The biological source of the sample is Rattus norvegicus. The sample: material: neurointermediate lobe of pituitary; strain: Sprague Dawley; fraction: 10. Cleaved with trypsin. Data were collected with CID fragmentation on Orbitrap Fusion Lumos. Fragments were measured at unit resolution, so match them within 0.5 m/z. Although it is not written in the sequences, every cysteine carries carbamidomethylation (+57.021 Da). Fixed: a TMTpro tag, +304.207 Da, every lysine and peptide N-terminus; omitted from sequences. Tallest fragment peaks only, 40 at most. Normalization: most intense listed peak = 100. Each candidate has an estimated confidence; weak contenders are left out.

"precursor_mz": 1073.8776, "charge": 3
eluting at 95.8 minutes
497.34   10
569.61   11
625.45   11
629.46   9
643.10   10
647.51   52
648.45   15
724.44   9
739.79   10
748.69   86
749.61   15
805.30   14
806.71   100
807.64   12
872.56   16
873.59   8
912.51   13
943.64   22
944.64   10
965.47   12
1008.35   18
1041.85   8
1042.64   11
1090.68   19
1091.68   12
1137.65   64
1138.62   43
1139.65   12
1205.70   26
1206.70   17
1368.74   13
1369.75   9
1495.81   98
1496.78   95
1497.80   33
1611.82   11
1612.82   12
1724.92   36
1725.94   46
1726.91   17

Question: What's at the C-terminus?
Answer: Arginine, i.e. R.

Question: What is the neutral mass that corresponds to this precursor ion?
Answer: M = (m/z − 1.00728) × 3 = 3218.611 Da.

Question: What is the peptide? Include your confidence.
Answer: LTQPQAFDYNEIPNFPQSTVQGHAGR - high

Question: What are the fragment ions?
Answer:
mz,ion
497.34,y5
625.45,y6 +Q
724.44,y7 +V
912.51,y9 +ST
1137.65,y11 +PQ
569.61,y11^2+
643.10,y12^2+ +F
1495.81,y14 +PN
748.69,y14^2+
805.30,y15^2+ +I
1008.35,y18^2+ +YNE
647.51,b3 +LTQ
872.56,b5 +PQ
943.64,b6 +A
1090.68,b7 +F
1205.70,b8 +D
1368.74,b9 +Y
1611.82,b11 +NE
806.71,b11^2+
1724.92,b12 +I
1041.85,b15^2+ +PNF
629.46,b3-H2O
648.45,b3 13C
873.59,b5 13C
944.64,b6 13C
1091.68,b7 13C
1138.62,y11 13C
1206.70,b8 13C
1369.75,b9 13C
1496.78,y14 13C
1612.82,b11 13C
1725.94,b12 13C

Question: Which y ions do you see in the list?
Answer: y5, y6, y7, y9, y11, y12, y14, y15 and y18.

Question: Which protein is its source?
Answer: Purine nucleoside phosphorylase (Pnp, P85973), residues 42 to 67.